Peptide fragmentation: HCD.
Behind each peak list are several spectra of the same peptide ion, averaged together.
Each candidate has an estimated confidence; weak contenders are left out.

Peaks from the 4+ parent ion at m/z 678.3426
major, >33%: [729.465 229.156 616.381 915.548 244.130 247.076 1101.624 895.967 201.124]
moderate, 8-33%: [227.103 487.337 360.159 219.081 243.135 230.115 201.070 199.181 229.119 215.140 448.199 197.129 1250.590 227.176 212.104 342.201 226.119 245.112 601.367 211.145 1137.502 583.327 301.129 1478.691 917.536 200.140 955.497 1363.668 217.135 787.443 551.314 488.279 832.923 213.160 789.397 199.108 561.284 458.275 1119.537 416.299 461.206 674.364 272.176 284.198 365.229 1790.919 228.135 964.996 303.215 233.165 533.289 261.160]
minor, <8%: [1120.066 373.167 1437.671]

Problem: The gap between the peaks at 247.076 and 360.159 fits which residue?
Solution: Between the peaks lies a gap of 113.083, matching leucine or isoleucine (L/I), for which the residue mass is 113.084.

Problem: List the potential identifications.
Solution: {"MDIIFYHPTFDTQWWIEALRK": "99%"}

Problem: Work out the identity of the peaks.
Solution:
- int PT, 199.108
- int II-CO, 199.181
- y3-NH3²⁺, 200.140
- int DI-CO, 201.124
- int TQ-H2O, 212.104
- int IE-CO, 215.140
- a2, 219.081
- int II, 227.176
- int DI, 229.119
- int TQ, 230.115
- int IF-CO, 233.165
- int IE, 243.135
- b2, 247.076
- int IF, 261.160
- int YH, 301.129
- y2, 303.215
- int DII, 342.201
- b3, 360.159
- int WW, 373.167
- y3, 416.299
- int FYH, 448.199
- y7²⁺, 458.275
- int PTFD, 461.206
- y4, 487.337
- y8²⁺, 551.314
- int IFYH, 561.284
- y5, 616.381
- y6, 729.465
- y14²⁺, 895.967
- y7, 915.548
- y15-H2O²⁺, 955.497
- y8, 1101.624
- y14, 1790.919

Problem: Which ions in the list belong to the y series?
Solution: y2, y3, y4, y5, y6, y7, y8 and y14.

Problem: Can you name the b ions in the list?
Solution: b2 and b3.

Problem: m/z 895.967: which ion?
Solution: Identity of m/z 895.967: y14²⁺ - the last 14 residues (PTFDTQWWIEALRK), charge 2+.